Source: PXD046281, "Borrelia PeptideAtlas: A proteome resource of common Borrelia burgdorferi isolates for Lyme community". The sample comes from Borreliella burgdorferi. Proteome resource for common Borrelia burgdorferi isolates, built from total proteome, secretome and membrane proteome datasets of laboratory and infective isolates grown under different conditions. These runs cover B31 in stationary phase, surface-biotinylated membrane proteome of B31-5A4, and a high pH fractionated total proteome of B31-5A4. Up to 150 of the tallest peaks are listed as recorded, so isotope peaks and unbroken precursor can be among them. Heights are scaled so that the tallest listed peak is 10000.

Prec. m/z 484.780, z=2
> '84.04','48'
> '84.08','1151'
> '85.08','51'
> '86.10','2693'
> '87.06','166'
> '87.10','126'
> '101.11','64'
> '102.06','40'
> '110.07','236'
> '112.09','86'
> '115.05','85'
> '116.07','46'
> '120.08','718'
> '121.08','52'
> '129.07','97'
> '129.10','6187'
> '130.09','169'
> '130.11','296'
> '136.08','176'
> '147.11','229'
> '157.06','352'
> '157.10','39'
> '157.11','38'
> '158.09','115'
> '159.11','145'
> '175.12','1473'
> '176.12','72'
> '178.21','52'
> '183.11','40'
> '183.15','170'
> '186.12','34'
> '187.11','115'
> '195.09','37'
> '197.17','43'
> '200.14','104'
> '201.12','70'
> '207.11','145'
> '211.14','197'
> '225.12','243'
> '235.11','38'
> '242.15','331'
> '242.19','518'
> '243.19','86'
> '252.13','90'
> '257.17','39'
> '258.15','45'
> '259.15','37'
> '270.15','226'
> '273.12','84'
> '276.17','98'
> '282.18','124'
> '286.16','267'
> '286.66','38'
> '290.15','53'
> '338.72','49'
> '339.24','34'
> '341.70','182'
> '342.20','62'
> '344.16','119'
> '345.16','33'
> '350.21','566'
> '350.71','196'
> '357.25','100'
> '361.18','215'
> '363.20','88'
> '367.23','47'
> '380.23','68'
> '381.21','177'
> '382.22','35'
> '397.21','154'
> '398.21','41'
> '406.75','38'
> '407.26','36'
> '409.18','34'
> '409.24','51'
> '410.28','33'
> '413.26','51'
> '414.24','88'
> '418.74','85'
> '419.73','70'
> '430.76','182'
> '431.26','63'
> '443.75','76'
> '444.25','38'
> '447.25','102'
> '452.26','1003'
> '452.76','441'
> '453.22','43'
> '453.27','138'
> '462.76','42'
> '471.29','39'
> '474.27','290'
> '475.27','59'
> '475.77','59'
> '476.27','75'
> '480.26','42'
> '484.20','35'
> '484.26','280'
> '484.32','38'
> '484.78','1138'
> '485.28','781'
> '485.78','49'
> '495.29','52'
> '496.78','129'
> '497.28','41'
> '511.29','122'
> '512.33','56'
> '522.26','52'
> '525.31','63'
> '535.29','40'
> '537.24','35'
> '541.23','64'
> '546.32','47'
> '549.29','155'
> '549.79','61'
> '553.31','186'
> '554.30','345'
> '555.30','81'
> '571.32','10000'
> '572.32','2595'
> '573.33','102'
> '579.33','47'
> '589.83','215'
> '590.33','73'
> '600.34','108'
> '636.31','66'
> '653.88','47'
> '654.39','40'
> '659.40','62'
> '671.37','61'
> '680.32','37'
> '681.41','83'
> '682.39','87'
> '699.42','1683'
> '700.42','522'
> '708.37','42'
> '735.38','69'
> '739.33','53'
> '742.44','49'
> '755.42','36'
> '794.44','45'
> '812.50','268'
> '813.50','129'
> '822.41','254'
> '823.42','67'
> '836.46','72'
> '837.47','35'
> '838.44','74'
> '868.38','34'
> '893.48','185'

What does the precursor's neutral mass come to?
Take the m/z, subtract 1.00728, multiply what remains by 2, and you get 967.545 Da.

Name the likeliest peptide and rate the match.
[Acetyl]-NIKPLADR 0.99

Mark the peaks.
imm K-NH3 = 84.08, imm K-NH3 isotope = 85.08, imm L/I = 86.10, imm N = 87.06, imm L/I isotope = 87.10, imm K = 101.11, imm R-NH3 = 112.09, a(1) = 129.07, b(1) = 157.06, y(1)-H2O = 157.11, y(1)-NH3 = 158.09, y(1) = 175.12, y(1) isotope = 176.12, internal PL-CO = 183.15, internal PL = 211.14, a(2) = 242.15, internal IK = 242.19, internal IK isotope = 243.19, b(2)-H2O = 252.13, b(2) = 270.15, y(2)-NH3 = 273.12, internal PLA = 282.18, y(5)^2+ = 286.16, y(5)^2+ isotope = 286.66, y(2) = 290.15, internal IKP = 339.24, y(6)-NH3^2+ = 341.70, y(6)-NH3^2+ isotope = 342.20, y(3)-NH3 = 344.16, y(3)-NH3 isotope = 345.16, y(6)^2+ = 350.21, y(6)^2+ isotope = 350.71, y(3) = 361.18, b(3)-H2O = 380.23, b(3)-NH3 = 381.21, b(3)-NH3 isotope = 382.22, internal PLAD = 397.21, internal PLAD isotope = 398.21, y(7)^2+ = 406.75, y(7)^2+ isotope = 407.26, internal KPLA = 410.28, y(4) = 474.27, y(4) isotope = 475.27, precursor-H2O^2+ = 475.77, precursor-NH3^2+ = 476.27, precursor^2+ = 484.78, precursor^2+ isotope = 485.28, precursor^2+ 2nd isotope = 485.78, b(4) = 495.29, y(5)-H2O = 553.31, y(5)-NH3 = 554.30, y(5)-NH3 isotope = 555.30, y(5) = 571.32, y(5) isotope = 572.32, y(5) 2nd isotope = 573.33, y(6)-H2O = 681.41, y(6)-NH3 = 682.39, y(6) = 699.42, y(6) isotope = 700.42, b(7) = 794.44, y(7) = 812.50, y(7) isotope = 813.50